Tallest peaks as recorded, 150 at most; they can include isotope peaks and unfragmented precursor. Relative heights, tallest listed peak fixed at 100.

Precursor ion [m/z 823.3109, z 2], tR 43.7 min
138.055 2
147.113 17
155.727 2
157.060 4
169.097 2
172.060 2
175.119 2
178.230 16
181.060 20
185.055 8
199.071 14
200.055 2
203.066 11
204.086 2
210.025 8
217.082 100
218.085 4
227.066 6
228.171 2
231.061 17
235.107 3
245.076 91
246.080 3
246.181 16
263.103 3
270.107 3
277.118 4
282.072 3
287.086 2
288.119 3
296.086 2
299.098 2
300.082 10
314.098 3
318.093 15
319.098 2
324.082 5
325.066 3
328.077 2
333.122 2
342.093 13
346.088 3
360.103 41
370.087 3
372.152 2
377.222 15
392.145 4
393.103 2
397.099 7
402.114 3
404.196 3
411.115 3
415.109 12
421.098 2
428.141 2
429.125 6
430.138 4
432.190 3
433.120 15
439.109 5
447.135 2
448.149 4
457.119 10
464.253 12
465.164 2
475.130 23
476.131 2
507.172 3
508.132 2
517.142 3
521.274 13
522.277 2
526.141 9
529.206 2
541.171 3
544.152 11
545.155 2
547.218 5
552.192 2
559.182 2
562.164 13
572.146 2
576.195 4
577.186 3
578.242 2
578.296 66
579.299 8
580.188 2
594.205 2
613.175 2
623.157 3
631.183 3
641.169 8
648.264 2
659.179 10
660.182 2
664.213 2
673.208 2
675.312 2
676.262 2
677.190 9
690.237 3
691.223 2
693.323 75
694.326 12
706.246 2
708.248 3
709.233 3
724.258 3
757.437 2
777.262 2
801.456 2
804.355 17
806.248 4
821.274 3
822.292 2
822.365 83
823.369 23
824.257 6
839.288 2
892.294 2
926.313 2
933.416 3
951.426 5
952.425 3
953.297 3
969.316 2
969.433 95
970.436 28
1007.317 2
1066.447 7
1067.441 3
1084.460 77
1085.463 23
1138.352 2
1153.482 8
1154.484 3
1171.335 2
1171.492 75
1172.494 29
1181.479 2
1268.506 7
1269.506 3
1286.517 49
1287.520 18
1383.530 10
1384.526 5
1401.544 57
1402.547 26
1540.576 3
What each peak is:
217.082: a2
969.433: y9
245.076: b2
1084.460: y10
693.323: y7
1171.492: y11
578.296: y6
1401.544: y13
1286.517: y12
360.103: b3
1172.494: y11 M+1
970.436: y9 M+1
1402.547: y13 M+1
1085.463: y10 M+1
475.130: b4
1287.520: y12 M+1
231.061: int(DD)
804.355: y8-H2O
147.113: y1
246.181: y2
377.222: y3
318.093: int(DDS)
433.120: int(DDSD)
342.093: b3-H2O
562.164: b5
521.274: y5
694.326: y7 M+1
464.253: y4
544.152: b5-H2O
203.066: int(DS)
1383.530: y13-H2O
300.082: int(DDS-H2O)
457.119: b4-H2O
659.179: b6-H2O
677.190: b6
185.055: int(DS-H2O)
1153.482: y11-H2O
579.299: y6 M+1
1066.447: y10-H2O
1268.506: y12-H2O
227.066: b2-H2O
951.426: y9-H2O
1384.526: y13-H2O M+1
806.248: b7-H2O
392.145: int(DFE)
277.118: int(FE)
218.085: a2 M+1
507.172: int(DFED)
263.103: int(DF)
1269.506: y12-H2O M+1
235.107: int(DF-CO)
1154.484: y11-H2O M+1
246.080: b2 M+1
953.297: b8
952.425: y9-H2O M+1
465.164: int(DSDF)
447.135: a4
476.131: b4 M+1
333.122: int(GGSM)
522.277: y5 M+1
675.312: y7-H2O
660.182: b6-H2O M+1
228.171: y2-H2O
545.155: b5-H2O M+1
319.098: int(DDS) M+1
Possible peptides:
  DEDDSDFEDGGSMVK (almost certain)
Molecular formula: C65H96N16O32S; Calculated mass: 1644.6097 Da; Mass error: -1.5 ppm; Matched intensity: 76%; Backbone bonds with an ion: 12 of 14; Precursor neutral mass: 1644.607 Da; Order not fixed by the main ion series: D1-E2, F7-E8

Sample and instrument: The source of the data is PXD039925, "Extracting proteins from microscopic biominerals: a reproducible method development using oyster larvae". The sample was taken from Magallana hongkongensis. Experimental condition: material: larval shell; time: larva. Digestion: trypsin. Instrument used: Orbitrap Fusion Lumos. Fragmentation used: HCD.